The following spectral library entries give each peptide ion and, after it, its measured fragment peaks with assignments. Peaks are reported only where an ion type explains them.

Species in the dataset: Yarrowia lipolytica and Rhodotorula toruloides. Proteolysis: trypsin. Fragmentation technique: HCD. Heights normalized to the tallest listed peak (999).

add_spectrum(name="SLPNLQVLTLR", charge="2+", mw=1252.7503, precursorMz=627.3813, msms=[(173.127,162,"a2"),(175.118,27,"y1"),(201.122,58,"b2"),(212.102,113,"int(PN)"),(215.137,26,"int(LT)"),(325.187,42,"int(LPN)"),(389.249,57,"y3"),(502.332,65,"y4"),(518.811,67,"y9-NH3(2+)"),(527.324,999,"y9(2+)"),(601.405,102,"y5"),(729.461,146,"y6"),(842.544,132,"y7"),(956.597,77,"y8"),(1053.642,254,"y9")])
Probability: 0.99

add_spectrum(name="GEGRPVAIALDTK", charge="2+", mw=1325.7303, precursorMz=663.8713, msms=[(129.101,147,"y1-H2O"),(130.085,79,"y1-NH3"),(147.112,193,"y1"),(229.118,42,"int(LD)"),(230.148,92,"y2-H2O"),(248.159,589,"y2"),(363.186,141,"y3"),(383.167,47,"b4-NH3"),(390.716,54,"b8(2+)"),(400.193,63,"b4"),(426.240,59,"b9(2+)"),(476.269,58,"y4"),(547.305,93,"y5"),(570.839,314,"y11(2+)"),(654.861,237,"precursor-H2O(2+)"),(667.353,81,"b7"),(780.435,172,"b8"),(851.471,223,"b9"),(927.544,109,"y9"),(964.558,183,"b10"),(1079.583,999,"b11"),(1152.635,60,"a12"),(1180.629,143,"b12")])
Probability: 0.99

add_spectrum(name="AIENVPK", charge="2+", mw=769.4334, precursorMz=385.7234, msms=[(129.101,81,"y1-H2O"),(130.085,16,"y1-NH3"),(147.111,70,"y1"),(157.132,999,"a2"),(185.127,147,"b2"),(226.081,42,"int(EN-H2O)"),(226.154,122,"y2-H2O"),(243.133,21,"int(IE)"),(244.092,130,"int(EN)"),(244.164,907,"y2"),(325.151,32,"int(ENV-H2O)"),(343.161,46,"int(ENV)"),(343.232,61,"y3"),(350.203,49,"y6(2+)"),(357.176,23,"int(IEN)"),(440.252,14,"y4-NH3"),(457.276,90,"y4"),(527.286,12,"b5"),(568.307,163,"y5-H2O"),(569.294,25,"y5-NH3"),(586.318,641,"y5"),(699.403,71,"y6")])
Probability: 0.99

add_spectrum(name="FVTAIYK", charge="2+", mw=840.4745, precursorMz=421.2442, msms=[(120.080,999,"immonium F"),(129.101,72,"y1-H2O"),(130.085,31,"y1-NH3"),(136.075,45,"immonium Y"),(145.096,27,"int(TA-CO)"),(147.112,97,"y1"),(173.091,81,"int(TA)"),(201.122,11,"int(VT)"),(219.148,880,"a2"),(247.143,153,"b2"),(249.159,22,"int(IY-CO)"),(277.153,14,"int(IY)"),(286.175,202,"int(TAI)"),(292.165,54,"y2-H2O"),(293.148,11,"y2-NH3"),(310.175,442,"y2"),(330.184,11,"b3-H2O"),(338.704,19,"y6-H2O(2+)"),(348.190,18,"b3"),(385.243,17,"int(VTAI)"),(401.217,18,"b4-H2O"),(412.238,32,"precursor-H2O(2+)"),(423.259,116,"y3"),(449.239,40,"int(TAIY)"),(494.296,106,"y4"),(577.331,18,"y5-H2O"),(595.344,926,"y5"),(676.401,57,"y6-H2O"),(694.413,200,"y6")])
Probability: 0.99